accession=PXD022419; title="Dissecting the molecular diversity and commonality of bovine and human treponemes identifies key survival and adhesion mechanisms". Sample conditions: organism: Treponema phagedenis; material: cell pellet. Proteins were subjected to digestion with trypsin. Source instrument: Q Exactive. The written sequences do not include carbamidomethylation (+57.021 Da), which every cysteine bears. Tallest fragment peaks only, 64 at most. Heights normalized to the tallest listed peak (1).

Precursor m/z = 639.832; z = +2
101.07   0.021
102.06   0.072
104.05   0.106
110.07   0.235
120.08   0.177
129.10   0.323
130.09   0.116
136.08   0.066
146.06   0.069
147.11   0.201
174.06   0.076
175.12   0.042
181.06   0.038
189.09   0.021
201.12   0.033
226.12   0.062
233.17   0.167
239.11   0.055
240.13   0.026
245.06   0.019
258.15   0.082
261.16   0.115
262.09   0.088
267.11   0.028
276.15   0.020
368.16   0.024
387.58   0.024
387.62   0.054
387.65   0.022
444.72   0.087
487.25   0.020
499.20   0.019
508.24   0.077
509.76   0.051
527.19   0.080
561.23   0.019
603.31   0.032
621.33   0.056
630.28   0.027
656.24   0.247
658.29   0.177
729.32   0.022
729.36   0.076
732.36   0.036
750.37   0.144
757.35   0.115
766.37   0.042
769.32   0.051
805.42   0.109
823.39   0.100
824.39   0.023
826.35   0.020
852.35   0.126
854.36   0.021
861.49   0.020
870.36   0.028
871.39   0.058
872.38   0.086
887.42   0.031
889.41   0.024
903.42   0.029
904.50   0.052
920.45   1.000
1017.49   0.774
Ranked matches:
  NM[+15.9949]LVLQQMTGK, 90%
Modified residues: oxidation on M2
Theoretical neutral mass: 1277.6472 Da
Bond coverage: 4 of 10
Protein match: dITP/XTP pyrophosphatase (rdgB, A0A0B7GS41)
Protein positions: 100-110
Observed mass: 1277.649 Da
Order taken from the database: N1-M2, L5-G10
Identified fragments:
- y1, 147.11
- y7, 805.42
- y8, 904.50
- b2, 262.09
- y1-H2O, 129.10
- y1-NH3, 130.09
- b2-NH3, 245.06
- imm(Q), 101.07
- imm(M), 104.05